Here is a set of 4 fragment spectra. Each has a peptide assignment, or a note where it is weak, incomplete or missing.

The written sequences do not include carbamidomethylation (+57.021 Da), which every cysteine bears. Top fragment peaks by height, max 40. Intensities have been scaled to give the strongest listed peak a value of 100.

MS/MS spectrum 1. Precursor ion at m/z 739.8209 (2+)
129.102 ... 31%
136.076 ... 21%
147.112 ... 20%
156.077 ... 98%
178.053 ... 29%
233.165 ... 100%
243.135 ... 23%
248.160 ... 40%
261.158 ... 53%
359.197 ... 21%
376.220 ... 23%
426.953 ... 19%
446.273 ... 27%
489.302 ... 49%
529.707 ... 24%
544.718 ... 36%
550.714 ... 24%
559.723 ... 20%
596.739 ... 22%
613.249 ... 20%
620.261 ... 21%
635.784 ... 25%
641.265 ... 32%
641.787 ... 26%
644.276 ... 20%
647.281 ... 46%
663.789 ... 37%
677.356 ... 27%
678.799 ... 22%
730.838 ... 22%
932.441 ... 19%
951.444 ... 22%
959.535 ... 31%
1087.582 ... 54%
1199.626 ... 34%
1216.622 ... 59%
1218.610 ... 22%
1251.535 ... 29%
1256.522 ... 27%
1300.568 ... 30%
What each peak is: nothing assigned
Ranking: unknown

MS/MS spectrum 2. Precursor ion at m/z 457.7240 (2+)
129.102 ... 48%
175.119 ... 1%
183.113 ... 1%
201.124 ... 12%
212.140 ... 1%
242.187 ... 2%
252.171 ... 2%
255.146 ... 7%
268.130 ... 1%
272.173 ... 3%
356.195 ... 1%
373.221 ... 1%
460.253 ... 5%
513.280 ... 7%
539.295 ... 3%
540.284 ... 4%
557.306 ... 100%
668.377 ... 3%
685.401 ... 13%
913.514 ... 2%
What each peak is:
129.102: y1-18
Ranking:
1. CEDILHK (less likely, 35%)
2. other (more likely than not, 65%)

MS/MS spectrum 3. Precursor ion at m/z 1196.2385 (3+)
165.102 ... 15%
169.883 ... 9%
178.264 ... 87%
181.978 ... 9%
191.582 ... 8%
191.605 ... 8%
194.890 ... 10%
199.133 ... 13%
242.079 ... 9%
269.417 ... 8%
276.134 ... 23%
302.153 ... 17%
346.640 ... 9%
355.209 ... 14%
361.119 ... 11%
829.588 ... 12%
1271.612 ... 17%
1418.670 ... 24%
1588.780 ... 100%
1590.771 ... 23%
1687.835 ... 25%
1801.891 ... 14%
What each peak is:
276.134: b2
302.153: internal-AVM
355.209: y3
361.119: internal-EAC
1271.612: y11
1418.670: y12
1588.780: y14
1687.835: y15
Ranking:
1. FQSSAVMALQEACEAYLVGLFEDTNLCAIHAK (about even, 60%)
2. other (about even, 40%)

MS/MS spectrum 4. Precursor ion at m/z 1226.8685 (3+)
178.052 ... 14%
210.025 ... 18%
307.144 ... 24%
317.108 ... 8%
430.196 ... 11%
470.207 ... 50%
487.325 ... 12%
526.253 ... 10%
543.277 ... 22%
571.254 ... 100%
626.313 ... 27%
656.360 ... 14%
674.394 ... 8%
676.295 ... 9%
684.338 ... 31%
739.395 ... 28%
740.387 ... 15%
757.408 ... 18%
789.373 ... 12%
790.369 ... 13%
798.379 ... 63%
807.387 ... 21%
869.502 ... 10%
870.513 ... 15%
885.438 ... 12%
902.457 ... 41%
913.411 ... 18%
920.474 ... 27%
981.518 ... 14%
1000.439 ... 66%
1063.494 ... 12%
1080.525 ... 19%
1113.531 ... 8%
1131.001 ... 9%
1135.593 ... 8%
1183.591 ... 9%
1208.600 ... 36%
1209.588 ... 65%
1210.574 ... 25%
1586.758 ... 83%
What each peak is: nothing assigned
Ranking: unassigned

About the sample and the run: The sample analysed here came from Mus musculus. The digest was prepared with trypsin. Acquired on Orbitrap Fusion Lumos. Processing: isotope clusters collapsed and converted to charge 1; other peaks left as measured.